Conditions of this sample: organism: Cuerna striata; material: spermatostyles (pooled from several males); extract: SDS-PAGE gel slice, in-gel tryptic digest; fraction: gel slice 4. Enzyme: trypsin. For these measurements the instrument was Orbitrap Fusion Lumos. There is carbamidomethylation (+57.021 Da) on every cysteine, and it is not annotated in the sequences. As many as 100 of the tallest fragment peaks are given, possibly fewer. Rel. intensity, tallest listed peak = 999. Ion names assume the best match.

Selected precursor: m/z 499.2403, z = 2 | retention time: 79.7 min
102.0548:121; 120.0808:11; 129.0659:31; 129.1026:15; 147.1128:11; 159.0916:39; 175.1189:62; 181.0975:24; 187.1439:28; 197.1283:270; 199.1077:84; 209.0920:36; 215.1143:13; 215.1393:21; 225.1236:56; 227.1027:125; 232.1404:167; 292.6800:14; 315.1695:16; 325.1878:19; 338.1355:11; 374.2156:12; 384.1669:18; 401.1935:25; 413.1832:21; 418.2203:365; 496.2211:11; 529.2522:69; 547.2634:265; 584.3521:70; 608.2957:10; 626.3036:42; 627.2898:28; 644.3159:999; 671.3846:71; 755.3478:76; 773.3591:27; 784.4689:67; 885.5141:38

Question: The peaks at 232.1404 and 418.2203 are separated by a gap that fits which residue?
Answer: A difference of 186.0799 is observed; it matches tryptophan (W), residue mass 186.0793.

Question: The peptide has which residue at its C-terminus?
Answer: Residue: arginine (R).

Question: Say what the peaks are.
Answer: [(102.0548, "Imm-E"), (159.0916, "Imm-W"), (175.1189, "y1"), (197.1283, "a2"), (199.1077, "EP-CO internal"), (209.0920, "EP-H2O internal"), (215.1143, "y2-NH3"), (225.1236, "b2"), (227.1027, "EP internal"), (232.1404, "y2"), (401.1935, "y3-NH3"), (413.1832, "PEW internal"), (418.2203, "y3"), (529.2522, "y4-H2O"), (547.2634, "y4"), (626.3036, "y5-H2O"), (627.2898, "y5-NH3"), (644.3159, "y5"), (755.3478, "y6-H2O"), (773.3591, "y6")]

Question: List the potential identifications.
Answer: [-17.0265]-QIEPEWGR, probability 99%

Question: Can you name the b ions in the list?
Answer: b2.

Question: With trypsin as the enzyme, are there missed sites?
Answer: No missed cleavages.